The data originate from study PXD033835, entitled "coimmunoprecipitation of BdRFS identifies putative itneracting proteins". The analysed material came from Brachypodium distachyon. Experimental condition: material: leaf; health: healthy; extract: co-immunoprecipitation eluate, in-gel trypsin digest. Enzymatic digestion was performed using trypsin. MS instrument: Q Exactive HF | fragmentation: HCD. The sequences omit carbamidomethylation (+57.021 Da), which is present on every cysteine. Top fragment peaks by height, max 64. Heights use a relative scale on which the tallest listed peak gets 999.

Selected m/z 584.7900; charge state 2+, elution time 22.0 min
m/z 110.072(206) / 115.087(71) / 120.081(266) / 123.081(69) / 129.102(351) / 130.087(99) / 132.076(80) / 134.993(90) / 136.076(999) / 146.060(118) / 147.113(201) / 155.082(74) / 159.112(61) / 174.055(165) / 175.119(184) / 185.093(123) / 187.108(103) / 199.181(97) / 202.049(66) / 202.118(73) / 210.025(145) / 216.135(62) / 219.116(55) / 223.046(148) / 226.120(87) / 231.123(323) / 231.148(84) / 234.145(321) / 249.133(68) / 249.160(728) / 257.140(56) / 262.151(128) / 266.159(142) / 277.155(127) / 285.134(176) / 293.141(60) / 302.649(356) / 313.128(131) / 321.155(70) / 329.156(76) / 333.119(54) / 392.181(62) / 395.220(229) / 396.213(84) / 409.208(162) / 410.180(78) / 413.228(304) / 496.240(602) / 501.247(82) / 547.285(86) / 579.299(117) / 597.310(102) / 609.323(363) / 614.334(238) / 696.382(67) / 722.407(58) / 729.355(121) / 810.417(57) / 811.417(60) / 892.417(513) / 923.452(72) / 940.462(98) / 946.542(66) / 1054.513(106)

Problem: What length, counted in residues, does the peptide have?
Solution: Residues: 8.

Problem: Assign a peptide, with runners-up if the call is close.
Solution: YIYDLYYR
Match probability: 0.98

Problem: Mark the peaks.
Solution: 136.08 -> Imm-Y, 175.12 -> y(1), 249.16 -> a(2), 277.16 -> b(2), 321.16 -> y(2)-NH3, 392.18 -> internal-IYD, 501.25 -> y(3), 597.31 -> y(4)-NH3, 614.33 -> y(4), 729.36 -> y(5), 892.42 -> y(6)

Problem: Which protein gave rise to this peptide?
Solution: G10 protein (LOC100827472, I1HIX9), residues 59 to 66; it is shared, with other genes numbering 1.

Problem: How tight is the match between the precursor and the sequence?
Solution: The m/z should be 584.7873 in theory, so the error is +4.6 ppm.